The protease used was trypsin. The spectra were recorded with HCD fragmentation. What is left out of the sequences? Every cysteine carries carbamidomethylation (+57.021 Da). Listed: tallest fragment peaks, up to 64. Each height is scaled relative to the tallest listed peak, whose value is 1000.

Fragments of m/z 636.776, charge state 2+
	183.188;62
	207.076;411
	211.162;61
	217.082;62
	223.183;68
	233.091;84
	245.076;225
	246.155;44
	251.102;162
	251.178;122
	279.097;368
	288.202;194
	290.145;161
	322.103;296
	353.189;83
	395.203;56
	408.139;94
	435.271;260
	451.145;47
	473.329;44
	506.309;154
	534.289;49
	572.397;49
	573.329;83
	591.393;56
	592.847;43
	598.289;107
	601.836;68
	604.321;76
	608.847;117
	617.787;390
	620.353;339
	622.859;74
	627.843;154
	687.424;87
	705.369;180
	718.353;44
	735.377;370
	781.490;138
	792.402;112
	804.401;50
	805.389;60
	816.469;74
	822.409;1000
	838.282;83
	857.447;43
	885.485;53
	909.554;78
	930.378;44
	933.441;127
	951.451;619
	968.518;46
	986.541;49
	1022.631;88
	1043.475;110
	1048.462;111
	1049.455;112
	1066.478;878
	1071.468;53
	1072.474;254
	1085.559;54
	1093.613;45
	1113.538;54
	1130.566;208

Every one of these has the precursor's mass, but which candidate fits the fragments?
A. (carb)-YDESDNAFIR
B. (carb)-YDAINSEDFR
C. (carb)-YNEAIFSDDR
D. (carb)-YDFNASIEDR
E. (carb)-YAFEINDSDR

A fits best. Ion types: b and y; matched: 12 for A, 4 for B, 3 for C, 6 for D and 3 for E.

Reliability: confident
Ion assignments: 822.409 y7 | 1066.478 y9 | 951.451 y8 | 207.076 b1 | 735.377 y6 | 620.353 y5 | 322.103 b2 | 435.271 y3 | 245.076 DE internal | 288.202 y2 | 506.309 y4 | 933.441 y8-H2O | 1049.455 y9-NH3 | 1048.462 y9-H2O | 838.282 b7 | 217.082 ES internal | 805.389 y7-NH3 | 804.401 y7-H2O | 451.145 b3 | 718.353 y6-NH3